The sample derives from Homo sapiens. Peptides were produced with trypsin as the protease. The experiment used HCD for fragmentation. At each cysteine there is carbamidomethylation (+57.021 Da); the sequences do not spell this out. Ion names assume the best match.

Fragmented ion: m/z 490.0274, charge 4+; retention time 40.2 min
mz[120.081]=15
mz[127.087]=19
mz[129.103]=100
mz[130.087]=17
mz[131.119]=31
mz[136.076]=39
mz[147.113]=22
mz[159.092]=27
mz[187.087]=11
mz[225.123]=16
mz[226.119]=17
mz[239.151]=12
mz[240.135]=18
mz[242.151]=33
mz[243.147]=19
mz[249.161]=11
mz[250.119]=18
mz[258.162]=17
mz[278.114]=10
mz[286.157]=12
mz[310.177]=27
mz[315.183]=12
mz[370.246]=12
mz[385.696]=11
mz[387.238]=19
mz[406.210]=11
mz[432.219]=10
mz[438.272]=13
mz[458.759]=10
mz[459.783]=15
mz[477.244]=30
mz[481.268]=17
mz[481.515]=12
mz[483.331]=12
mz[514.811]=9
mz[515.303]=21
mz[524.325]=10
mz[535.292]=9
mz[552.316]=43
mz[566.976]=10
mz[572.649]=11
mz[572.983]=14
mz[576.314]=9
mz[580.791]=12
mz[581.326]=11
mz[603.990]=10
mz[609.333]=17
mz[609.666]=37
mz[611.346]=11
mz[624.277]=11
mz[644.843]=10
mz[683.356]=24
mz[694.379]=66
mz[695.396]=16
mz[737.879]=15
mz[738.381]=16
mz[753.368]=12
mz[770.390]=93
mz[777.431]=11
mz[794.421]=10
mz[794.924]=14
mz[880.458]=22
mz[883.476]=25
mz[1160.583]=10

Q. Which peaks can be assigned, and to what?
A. y1 at 147.113, y2 at 310.177, y3 at 438.272, y4 at 552.316, y5 at 683.356, y6 at 770.390, y6^2 at 385.696, y7 at 883.476, y9 at 1160.583, y9^2 at 580.791, y10^2 at 644.843, y11^2 at 737.879, y12^2 at 794.421, y13^3 at 572.649, b2 at 242.151, b3 at 370.246, b4 at 483.331, y1-H2O at 129.103, y1-NH3 at 130.087, y4-NH3 at 535.292, y6-NH3 at 753.368, b2-NH3 at 225.123, b11-H2O^2 at 694.379, int. KN at 243.147, int. NY-CO at 250.119, int. NY at 278.114, int. WK at 315.183, int. KNY at 406.210, imm(Y) at 136.076, imm(W) at 159.092, y13^3+i at 572.983, y11^2+i at 738.381, y12^2+i at 794.924

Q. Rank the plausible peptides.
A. LQKIWKNYLSMNKYK
Estimated confidence: firm

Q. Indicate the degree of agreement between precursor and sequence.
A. Using the theoretical m/z of 490.0237, one obtains an error of +7.6 ppm.

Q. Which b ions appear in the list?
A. b2, b3 and b4.

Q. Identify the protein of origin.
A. Beta-galactoside alpha-2,6-sialyltransferase 1 (ST6GAL1, P15907), residues 109 to 123.